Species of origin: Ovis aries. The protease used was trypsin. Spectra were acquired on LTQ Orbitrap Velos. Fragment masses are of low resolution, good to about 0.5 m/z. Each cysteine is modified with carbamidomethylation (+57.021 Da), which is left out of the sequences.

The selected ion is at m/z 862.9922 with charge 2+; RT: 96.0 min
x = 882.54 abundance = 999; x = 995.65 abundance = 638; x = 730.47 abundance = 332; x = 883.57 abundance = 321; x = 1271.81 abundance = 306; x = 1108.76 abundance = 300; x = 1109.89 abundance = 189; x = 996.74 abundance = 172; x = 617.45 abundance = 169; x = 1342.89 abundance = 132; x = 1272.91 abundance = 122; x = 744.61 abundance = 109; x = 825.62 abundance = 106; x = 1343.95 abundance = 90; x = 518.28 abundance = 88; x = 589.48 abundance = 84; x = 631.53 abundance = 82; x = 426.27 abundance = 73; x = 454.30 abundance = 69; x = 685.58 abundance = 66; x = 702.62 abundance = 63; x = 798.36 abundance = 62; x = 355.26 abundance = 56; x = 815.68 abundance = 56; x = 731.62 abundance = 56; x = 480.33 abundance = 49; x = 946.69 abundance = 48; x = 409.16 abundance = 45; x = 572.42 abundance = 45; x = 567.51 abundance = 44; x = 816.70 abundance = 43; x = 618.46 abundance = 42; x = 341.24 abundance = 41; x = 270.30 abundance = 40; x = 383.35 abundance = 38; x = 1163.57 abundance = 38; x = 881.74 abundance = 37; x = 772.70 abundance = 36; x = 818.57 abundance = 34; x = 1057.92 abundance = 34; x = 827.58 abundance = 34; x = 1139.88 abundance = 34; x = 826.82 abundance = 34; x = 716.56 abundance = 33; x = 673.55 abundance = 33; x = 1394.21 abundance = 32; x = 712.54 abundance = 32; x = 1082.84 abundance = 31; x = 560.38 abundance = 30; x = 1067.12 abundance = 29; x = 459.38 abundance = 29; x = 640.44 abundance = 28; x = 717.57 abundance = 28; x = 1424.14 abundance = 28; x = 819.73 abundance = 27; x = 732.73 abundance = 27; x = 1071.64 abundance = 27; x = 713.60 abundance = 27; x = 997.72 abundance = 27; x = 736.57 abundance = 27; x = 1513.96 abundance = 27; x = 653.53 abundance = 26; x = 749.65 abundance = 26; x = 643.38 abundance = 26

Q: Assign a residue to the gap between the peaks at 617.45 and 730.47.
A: Observed 113.02, residue mass 113.08, matched to leucine or isoleucine (L/I).

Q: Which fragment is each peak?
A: b3 at 270.30 | a4 at 355.26 | b4 at 383.35 | b5 at 454.30 | y3 at 480.33 | a6 at 589.48 | b6 at 617.45 | b6 isotope at 618.46 | y4 at 643.38 | a7 at 702.62 | b7-18 at 712.54 | b7 at 730.47 | b7 isotope at 731.62 | a8 at 815.68 | b8-18 at 825.62 | b8-18 isotope at 826.82 | y7 at 882.54 | y7 isotope at 883.57 | y8 at 995.65 | y8 isotope at 996.74 | b11 at 1082.84 | y9 at 1108.76 | y9 isotope at 1109.89 | y10 at 1271.81 | y10 isotope at 1272.91 | y11 at 1342.89 | y11 isotope at 1343.95

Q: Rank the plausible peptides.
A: LVGLAYILPAAYFWK - confident, 99%

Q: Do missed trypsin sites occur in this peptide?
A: Missed sites: 0.